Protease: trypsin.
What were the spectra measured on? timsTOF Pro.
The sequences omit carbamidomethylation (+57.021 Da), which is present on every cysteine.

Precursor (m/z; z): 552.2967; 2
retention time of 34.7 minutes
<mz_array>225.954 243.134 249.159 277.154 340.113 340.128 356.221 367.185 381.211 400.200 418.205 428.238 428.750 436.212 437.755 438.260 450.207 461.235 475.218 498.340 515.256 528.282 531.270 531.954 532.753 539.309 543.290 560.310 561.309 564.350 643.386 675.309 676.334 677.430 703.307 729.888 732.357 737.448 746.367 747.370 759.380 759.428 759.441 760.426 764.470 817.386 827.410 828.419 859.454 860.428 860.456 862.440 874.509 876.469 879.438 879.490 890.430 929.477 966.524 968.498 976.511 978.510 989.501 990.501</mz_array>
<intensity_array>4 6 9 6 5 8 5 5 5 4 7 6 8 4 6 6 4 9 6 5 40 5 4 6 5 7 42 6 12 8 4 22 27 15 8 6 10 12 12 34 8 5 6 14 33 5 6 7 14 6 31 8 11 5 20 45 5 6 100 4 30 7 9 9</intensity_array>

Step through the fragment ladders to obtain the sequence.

The uncharged mass of the precursor at m/z 552.2967 (2+) is 1102.579 Da.

The y ladder begins at 19.018 (water plus a proton) and is read from the C-terminus:
y? 564.350: +545.332 = a gap that this step does not resolve
y? 677.430: +113.080 = L/I
y? 764.470: +87.040 = S
y? 879.490: +115.020 = D
y? 966.524: +87.034 = S
Last y -> MH+ (whole peptide): 137.06 = H

b series, read from the N-terminus, starting from a proton (1.007):
b? 340.128: +339.121 = a gap that this step does not resolve
b? 703.307: +363.179 = a gap that this step does not resolve
b? 929.477: +226.170 = perhaps L/I + L/I
Subtracting water and the last b ion from MH+: 156.10 = R

Given the precursor mass, the b ion at 703.307 and the y ion at 564.350 break bonds that are 163.06 apart: Y

So far the sequence reads HSDSLY[gap 226.170]R, with masses in place of the unread parts. I and L are not distinguished.

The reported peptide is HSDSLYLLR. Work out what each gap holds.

LL accounts for the 226.170 gap (calc. 226.168).
Total: 1102.577 Da calculated, 1102.579 Da from the precursor.

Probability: 0.99
Interpreted peaks:
m/z 340.128: b3
m/z 543.290: p-H2O++
m/z 564.350: y4
m/z 675.309: a6
m/z 677.430: y5
m/z 703.307: b6
m/z 764.470: y6
m/z 879.490: y7
m/z 929.477: b8
m/z 966.524: y8